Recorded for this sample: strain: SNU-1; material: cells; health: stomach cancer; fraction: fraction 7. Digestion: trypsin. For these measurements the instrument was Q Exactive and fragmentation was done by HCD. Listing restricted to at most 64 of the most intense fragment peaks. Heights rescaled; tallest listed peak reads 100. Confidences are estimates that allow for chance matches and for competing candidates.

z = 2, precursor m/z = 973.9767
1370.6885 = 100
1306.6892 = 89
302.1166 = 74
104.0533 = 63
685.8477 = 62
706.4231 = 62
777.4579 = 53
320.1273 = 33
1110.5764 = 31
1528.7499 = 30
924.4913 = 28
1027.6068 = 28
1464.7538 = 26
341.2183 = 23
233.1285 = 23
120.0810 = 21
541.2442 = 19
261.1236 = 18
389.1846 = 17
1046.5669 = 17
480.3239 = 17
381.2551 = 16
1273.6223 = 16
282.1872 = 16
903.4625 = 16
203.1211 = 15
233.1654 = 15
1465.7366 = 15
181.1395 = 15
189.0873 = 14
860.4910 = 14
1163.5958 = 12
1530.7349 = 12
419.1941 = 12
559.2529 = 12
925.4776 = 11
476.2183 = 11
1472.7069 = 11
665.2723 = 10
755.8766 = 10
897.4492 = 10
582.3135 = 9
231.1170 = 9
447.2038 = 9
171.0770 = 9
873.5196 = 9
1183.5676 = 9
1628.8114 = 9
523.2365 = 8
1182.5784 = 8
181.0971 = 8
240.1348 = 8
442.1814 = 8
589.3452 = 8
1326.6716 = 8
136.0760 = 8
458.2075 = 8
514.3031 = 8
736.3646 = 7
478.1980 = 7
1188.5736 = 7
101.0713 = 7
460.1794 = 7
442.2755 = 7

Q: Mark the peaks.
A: y1 +R[Label:13C(6)] at 181.1395, y2 +T at 282.1872, y3 +V at 381.2551, y4 +V at 480.3239, y6 +PE at 706.4231, y7 +A at 777.4579, y8 +M[Oxidation] at 924.4913, y9 +W at 1110.5764, y11 +PY at 1370.6885, y11++ at 685.8477, y12++ +T at 736.3646, y13 +G at 1528.7499, b2 +ST at 189.0873, b3 +M at 320.1273, b4 +V at 419.1941, b5 +G at 476.2183, y8-CH4SO at 860.4910, y9-CH4SO at 1046.5669, y11-CH4SO at 1306.6892, y13-CH4SO at 1464.7538, y13-H2O++ at 755.8766, b2-H2O at 171.0770, b3-H2O at 302.1166, b5-H2O at 458.2075, b6-H2O at 559.2529, internal-MV-CO at 203.1211, internal-MV at 231.1170, internal-PY-CO at 233.1285, internal-PY at 261.1236, internal-TMVG at 389.1846, internal-PYW at 447.2038, internal-PYWM[Oxidation]A at 665.2723, imm(M) at 104.0533, imm(Y) at 136.0760

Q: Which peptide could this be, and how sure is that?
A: STMVGTPYWM[Oxidation]APEVVTR[Label:13C(6)] (0.99)

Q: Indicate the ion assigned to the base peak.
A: m/z 1370.6885 is y11: the last 11 residues (PYWMAPEVVTR), charge 1+.

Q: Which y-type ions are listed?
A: y1, y2, y3, y4, y6, y7, y8, y9, y11, y12 and y13.

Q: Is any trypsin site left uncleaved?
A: No, none.

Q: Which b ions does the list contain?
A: b2, b3, b4 and b5.